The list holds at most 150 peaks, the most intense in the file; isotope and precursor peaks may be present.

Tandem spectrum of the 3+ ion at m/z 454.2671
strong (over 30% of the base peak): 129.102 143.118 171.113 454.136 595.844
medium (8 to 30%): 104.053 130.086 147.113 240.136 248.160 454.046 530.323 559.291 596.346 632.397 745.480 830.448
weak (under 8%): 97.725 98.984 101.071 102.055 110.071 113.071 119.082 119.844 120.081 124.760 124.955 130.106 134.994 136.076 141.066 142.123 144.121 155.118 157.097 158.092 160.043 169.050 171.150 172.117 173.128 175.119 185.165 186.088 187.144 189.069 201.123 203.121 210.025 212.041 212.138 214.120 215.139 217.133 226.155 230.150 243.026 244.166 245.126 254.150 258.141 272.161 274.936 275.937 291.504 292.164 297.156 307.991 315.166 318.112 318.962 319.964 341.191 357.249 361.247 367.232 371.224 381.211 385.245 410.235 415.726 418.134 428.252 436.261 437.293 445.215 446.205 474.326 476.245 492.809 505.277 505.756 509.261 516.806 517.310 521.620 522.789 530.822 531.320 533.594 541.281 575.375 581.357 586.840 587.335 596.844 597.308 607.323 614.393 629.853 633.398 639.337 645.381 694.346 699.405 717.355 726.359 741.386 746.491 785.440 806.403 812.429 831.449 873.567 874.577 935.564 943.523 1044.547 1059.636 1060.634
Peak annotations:
  102.055 imm(E)
  104.053 imm(M)
  129.102 y1-H2O
  130.086 y1-NH3
  130.106 y1-H2O isotope
  143.118 a2
  144.121 a2 isotope
  147.113 y1
  171.113 b2
  172.117 b2 isotope
  187.144 int. TL-CO
  189.069 int. MG
  215.139 int. TL
  230.150 y2-H2O
  248.160 y2
  254.150 int. IGT-H2O
  272.161 int. IGT
  297.156 int. GEK-H2O
  315.166 int. GEK
  318.112 int. MGE
  361.247 y3
  385.245 int. IGTL
  428.252 int. GEKI
  437.293 y8 2+
  446.205 int. MGEK
  474.326 y4
  492.809 y9-H2O 2+
  530.323 y10 2+
  530.822 y10 2+ isotope
  531.320 y10 2+ 2nd isotope
  575.375 y5
  586.840 y11-H2O 2+
  595.844 y11 2+
  596.346 y11 2+ isotope
  596.844 y11 2+ 2nd isotope
  614.393 y6-H2O
  632.397 y6
  633.398 y6 isotope
  645.381 y12 2+
  745.480 y7
  873.567 y8
  874.577 y8 isotope
  1059.636 y10
  1060.634 y10 isotope
Best match: AVMGEKIGTLITK (near certain)
Modified residues: none; Molecular formula: C60H109N15O18S; Theoretical neutral mass: 1359.7796 Da; Mass error: -0.1 ppm; Bond coverage: 11 of 12; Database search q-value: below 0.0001; Protein's organism: Staphylococcus aureus; Order not shown by the fragments: G4-E5

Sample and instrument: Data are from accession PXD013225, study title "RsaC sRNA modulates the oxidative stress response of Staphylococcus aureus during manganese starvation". organism=Staphylococcus aureus. Recorded for this sample: material: cytoplasmic proteins; method: label-free nanoLC-MS/MS. Cleavage enzyme: trypsin.